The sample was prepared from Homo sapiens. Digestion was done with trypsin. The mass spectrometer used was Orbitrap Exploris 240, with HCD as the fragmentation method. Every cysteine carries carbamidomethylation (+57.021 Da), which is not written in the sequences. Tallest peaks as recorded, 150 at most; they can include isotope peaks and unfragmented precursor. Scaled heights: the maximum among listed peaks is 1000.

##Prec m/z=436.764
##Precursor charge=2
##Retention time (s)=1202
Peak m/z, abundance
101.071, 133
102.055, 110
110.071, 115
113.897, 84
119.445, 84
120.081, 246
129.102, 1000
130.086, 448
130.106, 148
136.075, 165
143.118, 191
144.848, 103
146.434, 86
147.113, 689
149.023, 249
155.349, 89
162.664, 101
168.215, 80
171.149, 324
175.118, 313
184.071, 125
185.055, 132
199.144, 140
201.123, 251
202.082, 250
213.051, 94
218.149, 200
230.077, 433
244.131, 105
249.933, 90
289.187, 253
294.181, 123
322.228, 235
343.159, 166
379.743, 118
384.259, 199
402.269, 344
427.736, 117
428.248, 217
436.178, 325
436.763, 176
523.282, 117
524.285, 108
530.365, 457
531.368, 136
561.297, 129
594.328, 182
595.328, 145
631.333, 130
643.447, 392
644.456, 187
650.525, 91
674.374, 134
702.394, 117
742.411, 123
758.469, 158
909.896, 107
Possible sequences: {"NDIKLAAK": "99%"}
Modified residues: none; Calculated mass: 871.5127 Da; Share of listed intensity explained: 57%; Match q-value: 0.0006; Protein match: Serrate RNA effector molecule homolog (SRRT, Q9BXP5); Measured neutral mass: 871.513 Da
Fragment annotation:
- 129.102: y1-H2O
- 130.086: y1-NH3
- 130.106: y1-H2O iso1
- 147.113: y1
- 201.123: y2-NH3
- 202.082: a2
- 213.051: b2-NH3
- 218.149: y2
- 230.077: b2
- 289.187: y3
- 322.228: y6²⁺
- 343.159: b3
- 379.743: y7²⁺
- 384.259: y4-H2O
- 402.269: y4
- 428.248: p-NH3²⁺
- 436.763: p²⁺
- 530.365: y5
- 531.368: y5 iso1
- 643.447: y6
- 644.456: y6 iso1
- 758.469: y7